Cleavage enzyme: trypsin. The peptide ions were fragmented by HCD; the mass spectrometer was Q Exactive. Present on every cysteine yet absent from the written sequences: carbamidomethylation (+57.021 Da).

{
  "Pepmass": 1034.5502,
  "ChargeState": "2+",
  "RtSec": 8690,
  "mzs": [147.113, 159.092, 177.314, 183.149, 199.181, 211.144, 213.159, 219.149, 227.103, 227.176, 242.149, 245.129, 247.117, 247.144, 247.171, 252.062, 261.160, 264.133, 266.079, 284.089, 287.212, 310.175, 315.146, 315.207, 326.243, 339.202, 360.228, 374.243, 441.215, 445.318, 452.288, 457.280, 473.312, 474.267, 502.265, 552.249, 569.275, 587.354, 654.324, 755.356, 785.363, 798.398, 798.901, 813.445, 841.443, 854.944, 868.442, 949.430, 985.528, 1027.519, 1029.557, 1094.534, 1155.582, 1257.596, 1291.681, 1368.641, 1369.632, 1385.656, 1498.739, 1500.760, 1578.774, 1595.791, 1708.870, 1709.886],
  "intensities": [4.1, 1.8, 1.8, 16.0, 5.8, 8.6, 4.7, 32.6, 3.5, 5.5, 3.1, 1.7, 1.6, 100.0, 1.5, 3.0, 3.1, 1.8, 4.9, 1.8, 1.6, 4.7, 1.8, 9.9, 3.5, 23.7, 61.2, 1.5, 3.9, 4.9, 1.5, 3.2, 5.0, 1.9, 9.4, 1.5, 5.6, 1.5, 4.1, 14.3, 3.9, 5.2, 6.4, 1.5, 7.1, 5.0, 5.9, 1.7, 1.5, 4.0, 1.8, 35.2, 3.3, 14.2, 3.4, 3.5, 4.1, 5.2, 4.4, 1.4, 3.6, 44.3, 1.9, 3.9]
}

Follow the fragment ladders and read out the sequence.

Precursor neutral mass is 2067.086 Da (m/z 1034.5502, charge state 2+).

y-ion series, C-terminus onward, starting at 19.018 (water plus a proton):
y1 147.113: +128.095 = K
y2 310.175: +163.062 = Y
y3 441.215: +131.040 = M
y4 569.275: +128.060 = Q
y5 755.356: +186.081 = W
y6 868.442: +113.086 = L/I
y8 1094.534: +226.092 = tentatively E + P, order unknown
y9 1257.596: +163.062 = Y
y10 1385.656: +128.060 = Q
y11 1498.739: +113.083 = L/I
y12 1595.791: +97.052 = P
y13 1708.870: +113.079 = L/I
Remaining mass between the last y ion and MH+: 359.22 = a gap that this step does not resolve

b series, reading in from the N-terminus, initial value a proton (1.007):
b2 247.144: +246.137 = tentatively F + V, order unknown
b3 360.228: +113.084 = L/I
b4 473.312: +113.084 = L/I

Sequence with mass gaps: <gap 246.137>LLPLQY<gap 226.092>LWQMYK. I and L are not distinguished.

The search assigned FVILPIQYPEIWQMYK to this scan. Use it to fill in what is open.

246.137: FV, 246.137 by calculation
226.092: PE, 226.095 by calculation
Total: 2067.090 Da calculated, 2067.086 Da from the precursor.

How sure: firm, 99%
Fragment assignments: 147.113 = y1; 159.092 = Imm-W; 183.149 = internal-LP-CO; 199.181 = internal-IL-CO; 211.144 = internal-LP; 213.159 = internal-VI; 219.149 = a2; 227.103 = internal-PE; 227.176 = internal-IL; 242.149 = internal-IQ; 247.144 = b2; 310.175 = y2; 315.146 = internal-WQ; 326.243 = internal-VIL; 339.202 = internal-PIQ; 360.228 = b3; 441.215 = y3; 445.318 = a4; 452.288 = internal-LPIQ; 473.312 = b4; 502.265 = internal-PIQY; 552.249 = y4-NH3; 569.275 = y4; 654.324 = internal-PEIWQ; 755.356 = y5; 785.363 = internal-PEIWQM; 798.398 = y12++; 798.901 = y12++ isotope; 854.944 = y13++; 868.442 = y6; 1094.534 = y8; 1257.596 = y9; 1385.656 = y10; 1498.739 = y11; 1578.774 = y12-NH3; 1595.791 = y12; 1708.870 = y13; 1709.886 = y13 isotope